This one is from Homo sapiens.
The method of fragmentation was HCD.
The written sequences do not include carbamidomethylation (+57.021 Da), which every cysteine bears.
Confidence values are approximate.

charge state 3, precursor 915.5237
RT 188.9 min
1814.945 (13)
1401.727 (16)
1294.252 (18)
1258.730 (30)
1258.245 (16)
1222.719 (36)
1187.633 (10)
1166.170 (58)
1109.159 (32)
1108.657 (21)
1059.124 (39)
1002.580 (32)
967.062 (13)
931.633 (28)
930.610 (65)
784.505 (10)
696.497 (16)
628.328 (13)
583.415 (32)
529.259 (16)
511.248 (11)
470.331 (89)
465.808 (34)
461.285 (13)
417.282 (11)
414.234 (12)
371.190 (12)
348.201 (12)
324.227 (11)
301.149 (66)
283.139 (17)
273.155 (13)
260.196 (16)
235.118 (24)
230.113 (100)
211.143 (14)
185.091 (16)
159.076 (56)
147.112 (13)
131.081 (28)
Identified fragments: 147.112: y1, 260.196: y2, 470.331: y4, 583.415: y5, 696.497: y6, 417.282: y7²⁺, 930.610: y8, 465.808: y8²⁺, 967.062: y16²⁺, 1002.580: y17²⁺, 1059.124: y18²⁺, 1108.657: y19²⁺, 1166.170: y20²⁺, 1222.719: y21²⁺, 159.076: b2, 230.113: b3, 301.149: b4, 414.234: b5, 529.259: b6, 628.328: b7, 1814.945: b17, 283.139: b4-H2O, 511.248: b6-H2O, 131.081: a2, 273.155: a4, 211.143: internal LP, 235.118: internal PH, 324.227: internal LLP, 348.201: internal LPH, 371.190: internal AALD, 461.285: internal LLPH, 1109.159: y19²⁺+i
Shortlist:
- SAAALDVLANVYRDELLPHILPLLK 99%
Modified residues: none
Chemical formula: C127H210N32O35
Monoisotopic mass: 2743.5636 Da
Precursor mass error: -5.2 ppm
Protein: Transportin-1 (TNPO1, Q92973)
Location: 387-411
Species: Homo sapiens
Observed mass: 2743.549 Da